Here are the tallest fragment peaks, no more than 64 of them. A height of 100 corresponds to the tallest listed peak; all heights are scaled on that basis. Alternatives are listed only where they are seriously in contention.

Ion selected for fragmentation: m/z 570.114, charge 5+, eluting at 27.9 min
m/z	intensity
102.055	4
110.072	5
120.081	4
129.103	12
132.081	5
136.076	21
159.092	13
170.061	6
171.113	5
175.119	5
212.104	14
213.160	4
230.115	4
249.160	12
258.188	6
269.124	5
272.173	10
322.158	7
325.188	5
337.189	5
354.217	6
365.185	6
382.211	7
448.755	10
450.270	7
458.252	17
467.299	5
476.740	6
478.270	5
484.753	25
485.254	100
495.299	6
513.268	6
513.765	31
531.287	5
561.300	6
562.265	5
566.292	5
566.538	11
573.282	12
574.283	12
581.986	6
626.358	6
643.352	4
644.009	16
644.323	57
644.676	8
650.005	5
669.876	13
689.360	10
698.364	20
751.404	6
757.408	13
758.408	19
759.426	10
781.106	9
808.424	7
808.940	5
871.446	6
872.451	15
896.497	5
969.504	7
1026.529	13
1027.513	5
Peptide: NRQEAVKLYDRNALFEPSEAVGIVK
Est. probability: 60%
Close rivals: something else, 40%
Matched peaks: immonium E = 102.055 | immonium F = 120.081 | y1-18 = 129.103 | immonium Y = 136.076 | y9^2+ = 450.270 | b16^3+ = 650.005 | b6 = 698.364
Probable second peptide in the scan: LGPNIADWPR, 2+, precursor 569.81. Ions: b2 = 171.113 | y1 = 175.119 | y2 = 272.173 | b4 = 382.211 | y3 = 458.252 | y4 = 573.282 | y7 = 871.446

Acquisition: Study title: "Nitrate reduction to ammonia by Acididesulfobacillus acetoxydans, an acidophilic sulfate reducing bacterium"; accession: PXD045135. organism=Acididesulfobacillus acetoxydans. Sample details: strain: DSM 29876; material: cells; medium: anoxic basal medium with glycerol and yeast extract; time: mid-exponential phase; treatment: sulfate as electron acceptor (20 mM sulfate). Cleavage enzyme: trypsin. Recorded with HCD fragmentation (instrument: Orbitrap Exploris 480).